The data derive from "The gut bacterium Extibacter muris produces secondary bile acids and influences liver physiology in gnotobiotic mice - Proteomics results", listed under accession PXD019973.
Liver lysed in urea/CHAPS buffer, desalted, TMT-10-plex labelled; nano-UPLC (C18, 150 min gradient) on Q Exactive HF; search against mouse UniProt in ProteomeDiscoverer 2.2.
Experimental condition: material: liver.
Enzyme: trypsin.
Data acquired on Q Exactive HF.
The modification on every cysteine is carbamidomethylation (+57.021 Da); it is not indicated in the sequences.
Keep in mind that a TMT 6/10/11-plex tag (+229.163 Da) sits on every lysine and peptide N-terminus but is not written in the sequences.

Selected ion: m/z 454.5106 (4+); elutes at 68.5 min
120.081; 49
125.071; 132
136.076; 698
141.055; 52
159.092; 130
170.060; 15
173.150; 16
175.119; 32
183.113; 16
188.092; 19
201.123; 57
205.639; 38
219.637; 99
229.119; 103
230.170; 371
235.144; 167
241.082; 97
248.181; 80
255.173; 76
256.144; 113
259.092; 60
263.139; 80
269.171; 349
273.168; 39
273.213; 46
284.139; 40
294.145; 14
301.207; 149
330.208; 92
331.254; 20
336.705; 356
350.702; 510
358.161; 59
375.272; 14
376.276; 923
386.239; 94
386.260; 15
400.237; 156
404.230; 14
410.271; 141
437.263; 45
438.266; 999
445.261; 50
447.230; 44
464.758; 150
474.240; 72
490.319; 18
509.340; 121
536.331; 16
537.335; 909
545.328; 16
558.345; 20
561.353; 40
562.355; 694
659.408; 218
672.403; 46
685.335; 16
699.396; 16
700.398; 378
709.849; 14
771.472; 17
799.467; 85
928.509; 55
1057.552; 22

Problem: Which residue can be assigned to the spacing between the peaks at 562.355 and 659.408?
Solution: Gap of 97.053 observed, consistent with residue mass 97.053 for proline (P).

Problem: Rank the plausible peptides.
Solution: AHVYVEEVPWK (almost certain, 99%)

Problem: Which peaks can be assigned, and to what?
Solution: {"b2": 438.266, "y1": 376.276, "b3": 537.335, "imm(Y)": 136.076, "y2": 562.355, "b4²⁺": 350.702, "b4": 700.398, "intact tag": 230.170, "b3²⁺": 269.171, "y3": 659.408, "VY-CO internal": 235.144, "b5²⁺": 400.237, "b6²⁺": 464.758, "b1": 301.207, "a2": 410.271, "imm(W)": 159.092, "a3": 509.340, "PW-CO internal": 256.144, "VE internal": 229.119, "b2²⁺": 219.637, "EE-H2O internal": 241.082, "y3²⁺": 330.208, "b5": 799.467, "VY internal": 263.139, "EE internal": 259.092, "VEE internal": 358.161, "VE-CO internal": 201.123, "b6": 928.509, "a1": 273.213, "a4": 672.403, "PW internal": 284.139, "y2-NH3²⁺": 273.168, "b7": 1057.552, "a5": 771.472, "y2-NH3": 545.328}

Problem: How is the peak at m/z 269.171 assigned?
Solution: At m/z 269.171: b3²⁺, corresponding to the first 3 residues (AHV), charge 2+.